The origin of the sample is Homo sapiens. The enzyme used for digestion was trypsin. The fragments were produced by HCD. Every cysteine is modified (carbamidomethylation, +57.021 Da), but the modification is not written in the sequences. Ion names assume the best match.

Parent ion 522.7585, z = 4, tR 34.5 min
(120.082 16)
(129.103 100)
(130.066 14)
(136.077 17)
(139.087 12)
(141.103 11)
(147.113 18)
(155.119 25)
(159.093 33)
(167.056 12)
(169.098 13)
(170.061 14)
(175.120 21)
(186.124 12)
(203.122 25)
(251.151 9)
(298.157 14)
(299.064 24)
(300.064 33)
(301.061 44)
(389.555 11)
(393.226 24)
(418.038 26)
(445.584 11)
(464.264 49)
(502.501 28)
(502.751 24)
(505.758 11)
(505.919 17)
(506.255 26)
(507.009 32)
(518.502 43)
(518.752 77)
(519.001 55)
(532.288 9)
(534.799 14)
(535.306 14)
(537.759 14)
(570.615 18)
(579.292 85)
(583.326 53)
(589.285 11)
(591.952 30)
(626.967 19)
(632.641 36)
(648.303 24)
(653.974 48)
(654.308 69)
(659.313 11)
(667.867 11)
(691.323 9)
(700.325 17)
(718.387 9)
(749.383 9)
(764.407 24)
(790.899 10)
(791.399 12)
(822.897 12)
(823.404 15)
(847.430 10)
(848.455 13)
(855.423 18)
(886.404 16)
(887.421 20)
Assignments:
  175.120 y1 +R
  393.226 y3 +FA
  464.264 y4 +A
  579.292 y5 +D
  764.407 y7 +GK
  537.759 y9++ +YM[Oxidation]
  505.919 y13+++
  822.897 y14++ +E
  887.421 y15++ +E
  591.952 y15+++
  653.974 y16+++ +W
  589.285 b9++
  691.323 b11++ +M[Oxidation]G
  505.758 y9-CH4SO++
  790.899 y14-CH4SO++
  855.423 y15-CH4SO++
  298.157 b2-NH3
  518.502 precursor-NH3++++
  120.082 F immonium
  136.077 Y immonium
  159.093 W immonium
  506.255 y13+++ isotope
  518.752 precursor-NH3++++ isotope
  519.001 precursor-NH3++++ 2nd isotope
  654.308 y16+++ isotope
  791.399 y14-CH4SO++ isotope
  823.404 y14++ isotope
Peptide: KWEEGRIDYM[Oxidation]GKDAFAR
Conf.: confident
Mods: oxidation on M10
Chemical formula: C92H138N26O28S
Monoisotopic mass: 2086.9895 Da
Matched intensity: 50%
Bonds covered: 12 of 16
From protein: Glycogenin-2 (GYG2, O15488)
Species: Homo sapiens
Observed mass: 2087.005 Da